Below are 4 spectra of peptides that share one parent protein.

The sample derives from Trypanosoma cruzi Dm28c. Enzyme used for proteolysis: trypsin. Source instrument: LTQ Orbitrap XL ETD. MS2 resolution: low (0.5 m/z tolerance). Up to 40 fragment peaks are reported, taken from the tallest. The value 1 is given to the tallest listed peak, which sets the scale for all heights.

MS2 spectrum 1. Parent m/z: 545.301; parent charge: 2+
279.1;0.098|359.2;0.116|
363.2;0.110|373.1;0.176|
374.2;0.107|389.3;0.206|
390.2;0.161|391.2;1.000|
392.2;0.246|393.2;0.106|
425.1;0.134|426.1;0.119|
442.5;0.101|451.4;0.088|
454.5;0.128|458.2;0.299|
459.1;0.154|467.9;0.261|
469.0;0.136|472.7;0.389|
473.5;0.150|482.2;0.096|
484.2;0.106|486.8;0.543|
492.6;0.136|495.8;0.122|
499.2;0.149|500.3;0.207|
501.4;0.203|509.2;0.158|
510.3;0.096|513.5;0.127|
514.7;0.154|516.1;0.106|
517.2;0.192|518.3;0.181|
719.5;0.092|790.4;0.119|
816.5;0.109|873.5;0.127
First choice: VAEAM[Oxidation]KGLGVV
Assignment confidence: almost certain
Fragment annotation:
279.1;0.098 ?|359.2;0.116 ?|
363.2;0.110 ?|373.1;0.176 ?|
374.2;0.107 ?|389.3;0.206 ?|
390.2;0.161 ?|391.2;1.000 ?|
392.2;0.246 ?|393.2;0.106 ?|
425.1;0.134 ?|426.1;0.119 ?|
442.5;0.101 ?|451.4;0.088 ?|
454.5;0.128 ?|458.2;0.299 ?|
459.1;0.154 ?|467.9;0.261 ?|
469.0;0.136 ?|472.7;0.389 ?|
473.5;0.150 ?|482.2;0.096 ?|
484.2;0.106 ?|486.8;0.543 b10^2 or y10-H2O^2|
492.6;0.136 ?|495.8;0.122 y10^2|
499.2;0.149 ?|500.3;0.207 b5-H2O|
501.4;0.203 ?|509.2;0.158 ?|
510.3;0.096 ?|513.5;0.127 ?|
514.7;0.154 ?|516.1;0.106 ?|
517.2;0.192 ?|518.3;0.181 ?|
719.5;0.092 y7|790.4;0.119 y8|
816.5;0.109 b8|873.5;0.127 b9

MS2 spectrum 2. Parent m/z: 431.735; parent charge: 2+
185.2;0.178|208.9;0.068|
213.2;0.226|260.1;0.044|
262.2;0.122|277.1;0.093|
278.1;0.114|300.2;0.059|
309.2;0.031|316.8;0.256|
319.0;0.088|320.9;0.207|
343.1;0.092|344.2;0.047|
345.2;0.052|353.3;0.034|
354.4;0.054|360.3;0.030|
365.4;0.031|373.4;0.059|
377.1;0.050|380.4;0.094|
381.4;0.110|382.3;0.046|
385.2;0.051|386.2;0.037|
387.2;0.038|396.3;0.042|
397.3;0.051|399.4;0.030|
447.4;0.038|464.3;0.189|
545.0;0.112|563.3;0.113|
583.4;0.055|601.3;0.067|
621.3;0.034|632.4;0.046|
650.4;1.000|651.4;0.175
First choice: VLSVSDSR
Assignment confidence: almost certain
Fragment annotation:
185.2;0.178 a2|208.9;0.068 ?|
213.2;0.226 b2|260.1;0.044 ?|
262.2;0.122 y2|277.1;0.093 ?|
278.1;0.114 ?|300.2;0.059 b3|
309.2;0.031 ?|316.8;0.256 y6-H2O^2|
319.0;0.088 ?|320.9;0.207 ?|
343.1;0.092 ?|344.2;0.047 ?|
345.2;0.052 ?|353.3;0.034 ?|
354.4;0.054 ?|360.3;0.030 ?|
365.4;0.031 ?|373.4;0.059 ?|
377.1;0.050 y3|380.4;0.094 ?|
381.4;0.110 b4-H2O|382.3;0.046 ?|
385.2;0.051 ?|386.2;0.037 ?|
387.2;0.038 ?|396.3;0.042 ?|
397.3;0.051 ?|399.4;0.030 b4|
447.4;0.038 ?|464.3;0.189 y4|
545.0;0.112 ?|563.3;0.113 y5|
583.4;0.055 b6-H2O|601.3;0.067 b6|
621.3;0.034 ?|632.4;0.046 ?|
650.4;1.000 y6|651.4;0.175 y6 isotope

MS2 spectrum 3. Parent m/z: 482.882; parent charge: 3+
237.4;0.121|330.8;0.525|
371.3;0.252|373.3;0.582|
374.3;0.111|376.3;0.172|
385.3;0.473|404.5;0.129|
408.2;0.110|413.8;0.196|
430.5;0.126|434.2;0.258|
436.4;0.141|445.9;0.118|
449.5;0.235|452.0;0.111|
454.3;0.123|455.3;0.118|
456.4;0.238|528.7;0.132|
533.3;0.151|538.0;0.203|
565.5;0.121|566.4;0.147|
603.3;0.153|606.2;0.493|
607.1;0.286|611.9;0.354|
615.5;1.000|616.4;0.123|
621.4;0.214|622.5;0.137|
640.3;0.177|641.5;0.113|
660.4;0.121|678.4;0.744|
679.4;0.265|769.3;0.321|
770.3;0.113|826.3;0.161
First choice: GC[Carbamidomethyl]VHDAEGFTPEK
Assignment confidence: almost certain
Fragment annotation:
237.4;0.121 ?|330.8;0.525 ?|
371.3;0.252 ?|373.3;0.582 y3|
374.3;0.111 y3 isotope|376.3;0.172 b7-H2O^2|
385.3;0.473 b7^2|404.5;0.129 y7^2|
408.2;0.110 ?|413.8;0.196 b8^2|
430.5;0.126 ?|434.2;0.258 ?|
436.4;0.141 ?|445.9;0.118 ?|
449.5;0.235 ?|452.0;0.111 ?|
454.3;0.123 b4|455.3;0.118 ?|
456.4;0.238 ?|528.7;0.132 ?|
533.3;0.151 ?|538.0;0.203 b10^2|
565.5;0.121 ?|566.4;0.147 ?|
603.3;0.153 y5-H2O|606.2;0.493 ?|
607.1;0.286 ?|611.9;0.354 ?|
615.5;1.000 y11^2|616.4;0.123 ?|
621.4;0.214 y5|622.5;0.137 ?|
640.3;0.177 b6|641.5;0.113 ?|
660.4;0.121 y6-H2O|678.4;0.744 y6|
679.4;0.265 y6 isotope|769.3;0.321 b7|
770.3;0.113 b7 isotope|826.3;0.161 b8

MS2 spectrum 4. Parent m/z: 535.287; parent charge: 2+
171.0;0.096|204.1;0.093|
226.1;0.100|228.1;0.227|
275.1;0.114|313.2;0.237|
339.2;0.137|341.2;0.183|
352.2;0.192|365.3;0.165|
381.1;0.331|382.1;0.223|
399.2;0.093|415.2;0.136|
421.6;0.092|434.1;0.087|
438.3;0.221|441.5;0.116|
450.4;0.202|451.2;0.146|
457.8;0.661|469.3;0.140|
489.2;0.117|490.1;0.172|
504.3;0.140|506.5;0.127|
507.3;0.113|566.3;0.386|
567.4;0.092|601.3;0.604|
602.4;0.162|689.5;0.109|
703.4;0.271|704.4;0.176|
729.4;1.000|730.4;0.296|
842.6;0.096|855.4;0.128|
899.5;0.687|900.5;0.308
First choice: GLGLQYYAGK
Assignment confidence: almost certain
Fragment annotation:
171.0;0.096 b2|204.1;0.093 y2|
226.1;0.100 ?|228.1;0.227 b3|
275.1;0.114 y3|313.2;0.237 a4|
339.2;0.137 ?|341.2;0.183 b4|
352.2;0.192 ?|365.3;0.165 y6^2|
381.1;0.331 ?|382.1;0.223 ?|
399.2;0.093 ?|415.2;0.136 ?|
421.6;0.092 y7^2|434.1;0.087 ?|
438.3;0.221 y4|441.5;0.116 ?|
450.4;0.202 y8^2|451.2;0.146 ?|
457.8;0.661 ?|469.3;0.140 b5|
489.2;0.117 ?|490.1;0.172 ?|
504.3;0.140 ?|506.5;0.127 ?|
507.3;0.113 ?|566.3;0.386 ?|
567.4;0.092 ?|601.3;0.604 y5|
602.4;0.162 y5 isotope|689.5;0.109 ?|
703.4;0.271 ?|704.4;0.176 ?|
729.4;1.000 y6|730.4;0.296 y6 isotope|
842.6;0.096 y7|855.4;0.128 ?|
899.5;0.687 y8|900.5;0.308 y8 isotope

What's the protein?
glutamate dehydrogenase (NADP(+)) (TCDM_10134, V5AND5).

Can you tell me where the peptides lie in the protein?
VLSVSDSR (90-97), GCVHDAEGFTPEK (98-110), GLGLQYYAGK (131-140), VAEAMKGLGVV (269-279).

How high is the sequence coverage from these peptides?
42 of 279 residues, which is 15%.